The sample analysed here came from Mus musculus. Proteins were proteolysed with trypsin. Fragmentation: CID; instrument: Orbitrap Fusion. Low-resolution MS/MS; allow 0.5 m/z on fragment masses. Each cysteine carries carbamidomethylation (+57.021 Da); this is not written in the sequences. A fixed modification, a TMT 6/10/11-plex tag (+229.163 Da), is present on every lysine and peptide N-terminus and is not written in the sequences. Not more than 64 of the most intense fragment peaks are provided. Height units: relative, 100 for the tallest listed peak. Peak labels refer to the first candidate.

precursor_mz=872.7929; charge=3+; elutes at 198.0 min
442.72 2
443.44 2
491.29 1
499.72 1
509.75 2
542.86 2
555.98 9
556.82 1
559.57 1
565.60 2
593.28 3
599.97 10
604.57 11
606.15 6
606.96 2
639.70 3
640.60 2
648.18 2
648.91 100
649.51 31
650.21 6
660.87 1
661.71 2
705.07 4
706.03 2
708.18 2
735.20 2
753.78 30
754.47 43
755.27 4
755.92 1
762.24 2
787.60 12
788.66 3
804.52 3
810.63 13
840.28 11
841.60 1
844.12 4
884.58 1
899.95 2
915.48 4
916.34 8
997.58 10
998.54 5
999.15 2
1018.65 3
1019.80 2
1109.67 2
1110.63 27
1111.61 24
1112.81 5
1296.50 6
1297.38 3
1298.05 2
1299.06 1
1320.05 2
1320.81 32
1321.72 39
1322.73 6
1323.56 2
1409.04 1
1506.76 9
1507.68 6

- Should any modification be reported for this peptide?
  Yes. Modification list: phosphorylation on T12.

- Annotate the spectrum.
  - 1018.65: y7+
- 509.75: y7++
- 1296.50: y9+ +PT[Phospho]
- 648.91: y9++
- 1506.76: y11+ +PL
- 753.78: y11++
- 810.63: y12++ +L
- 915.48: y14++ +PI
- 787.60: b5+
- 997.58: b7+ +PI
- 1110.63: b8+ +L
- 555.98: b8++
- 604.57: b9++ +P
- 1320.81: b10+ +L
- 599.97: y9-H3PO4++
- 705.07: y11-H3PO4++
- 840.28: precursor-H3PO4+++
- 788.66: b5+ M+1
- 998.54: b7+ M+1
- 1019.80: y7+ M+1
- 1111.61: b8+ M+1
- 1297.38: y9+ M+1
- 1507.68: y11+ M+1

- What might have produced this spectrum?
  MESPIPILPLPT[Phospho]PDAETEK
Chance of being right: 99%
Other candidates: none found

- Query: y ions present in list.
  y7, y9, y11, y12 and y14.